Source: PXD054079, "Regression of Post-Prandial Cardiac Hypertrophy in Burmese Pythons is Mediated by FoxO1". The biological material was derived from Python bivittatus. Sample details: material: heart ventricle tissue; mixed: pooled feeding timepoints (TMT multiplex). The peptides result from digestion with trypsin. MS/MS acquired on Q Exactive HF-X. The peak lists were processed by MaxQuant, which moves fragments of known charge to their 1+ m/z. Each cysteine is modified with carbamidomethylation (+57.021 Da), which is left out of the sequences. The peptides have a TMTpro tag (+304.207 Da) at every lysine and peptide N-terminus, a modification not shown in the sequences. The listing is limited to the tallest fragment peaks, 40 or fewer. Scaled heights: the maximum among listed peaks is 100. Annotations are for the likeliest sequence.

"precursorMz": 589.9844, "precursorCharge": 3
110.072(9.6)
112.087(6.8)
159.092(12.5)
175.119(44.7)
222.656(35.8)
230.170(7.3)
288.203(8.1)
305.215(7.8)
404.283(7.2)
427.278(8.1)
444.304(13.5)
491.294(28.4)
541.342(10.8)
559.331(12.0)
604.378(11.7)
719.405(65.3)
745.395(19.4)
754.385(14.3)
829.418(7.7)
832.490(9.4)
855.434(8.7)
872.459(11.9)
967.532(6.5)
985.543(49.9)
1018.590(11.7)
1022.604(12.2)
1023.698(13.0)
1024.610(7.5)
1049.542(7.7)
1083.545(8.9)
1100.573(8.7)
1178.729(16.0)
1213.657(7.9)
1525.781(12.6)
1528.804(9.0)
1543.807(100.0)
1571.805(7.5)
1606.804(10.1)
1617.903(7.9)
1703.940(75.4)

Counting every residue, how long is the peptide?
Number of residues: 11.

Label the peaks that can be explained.
175.119 y1 +R
444.304 y3 +IR
222.656 y3^2+
559.331 y4 +D
1049.542 y8
491.294 b1 +W
604.378 b2 +I
719.405 b3 +D
832.490 b4 +L
427.278 y3-NH3
872.459 y7-CH4SO
985.543 y8-CH4SO
1100.573 y9-CH4SO
1213.657 y10-CH4SO
112.087 imm. R-NH3
159.092 imm. W
305.215 whole tag

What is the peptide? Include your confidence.
  WIDLTM(+15.99)EDIRR (confidence 0.99)

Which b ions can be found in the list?
b1, b2, b3 and b4.